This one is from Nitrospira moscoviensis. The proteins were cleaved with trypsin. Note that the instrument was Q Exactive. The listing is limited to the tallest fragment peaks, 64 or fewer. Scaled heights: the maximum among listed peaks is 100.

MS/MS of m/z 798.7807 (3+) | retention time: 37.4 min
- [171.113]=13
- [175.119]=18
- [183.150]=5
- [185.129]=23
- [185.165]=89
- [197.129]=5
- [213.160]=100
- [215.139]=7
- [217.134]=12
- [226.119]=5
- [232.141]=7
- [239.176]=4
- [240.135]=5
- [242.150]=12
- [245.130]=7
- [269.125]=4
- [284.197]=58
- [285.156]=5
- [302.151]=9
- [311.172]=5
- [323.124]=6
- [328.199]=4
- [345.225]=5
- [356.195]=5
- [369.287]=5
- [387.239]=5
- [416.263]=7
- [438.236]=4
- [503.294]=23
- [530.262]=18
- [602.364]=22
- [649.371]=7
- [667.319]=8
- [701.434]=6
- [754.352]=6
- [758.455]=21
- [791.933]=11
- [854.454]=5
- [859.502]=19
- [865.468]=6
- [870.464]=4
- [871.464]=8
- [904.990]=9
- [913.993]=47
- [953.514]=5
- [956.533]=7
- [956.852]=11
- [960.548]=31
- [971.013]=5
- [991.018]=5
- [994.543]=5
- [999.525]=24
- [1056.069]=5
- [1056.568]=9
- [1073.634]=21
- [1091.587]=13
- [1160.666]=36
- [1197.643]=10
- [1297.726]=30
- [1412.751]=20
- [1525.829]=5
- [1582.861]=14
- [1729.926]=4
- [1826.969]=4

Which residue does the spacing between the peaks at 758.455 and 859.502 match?
Here the gap is 101.047, a match for threonine (T) with its residue mass of 101.048.

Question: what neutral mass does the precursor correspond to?
It comes to 2393.320 Da, via (m/z − 1.00728) × 3.

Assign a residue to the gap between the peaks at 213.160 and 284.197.
That is a gap of 71.037, so it matches alanine (A) (residue mass 71.037).

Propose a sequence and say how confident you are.
VLAIGNPFGLDHSLTTGVVSALGR
Est. probability: 0.99
Also possible: none in contention

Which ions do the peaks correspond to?
171.113 IG internal, 175.119 y1, 185.129 LA internal, 185.165 a2, 197.129 LT-H2O internal, 213.160 b2, 215.139 LT internal, 217.134 PF-CO internal, 232.141 y2, 242.150 AIG internal, 245.130 PF internal, 269.125 GNP internal, 284.197 b3, 285.156 IGN internal, 302.151 PFG internal, 328.199 y3-NH3, 345.225 y3, 356.195 AIGN internal, 416.263 y4, 503.294 y5, 530.262 PFGLD internal, 602.364 y6, 649.371 y13^2, 667.319 PFGLDH internal, 701.434 y7, 758.455 y8, 791.933 y16^2, 859.502 y9, 865.468 y17^2, 904.990 y18-H2O^2, 913.993 y18^2, 960.548 y10, 971.013 y19^2, 991.018 y20-NH3^2, 999.525 y20^2, 1056.069 y21^2, 1056.568 y21^2 M+1, 1073.634 y11, 1091.587 y22^2, 1160.666 y12, 1297.726 y13, 1412.751 y14, 1525.829 y15, 1582.861 y16, 1729.926 y17, 1826.969 y18

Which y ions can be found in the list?
y1, y2, y3, y4, y5, y6, y7, y8, y9, y10, y11, y12, y13, y14, y15, y16, y17, y18, y19, y20, y21 and y22.

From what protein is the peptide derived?
Peptidase S1C, HtrA family (NITMOv2_0799, A0A0K2G8P6), residues 170 to 193.

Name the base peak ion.
The identity of the m/z 213.160 peak is b2: the first 2 residues (VL), charge 1+.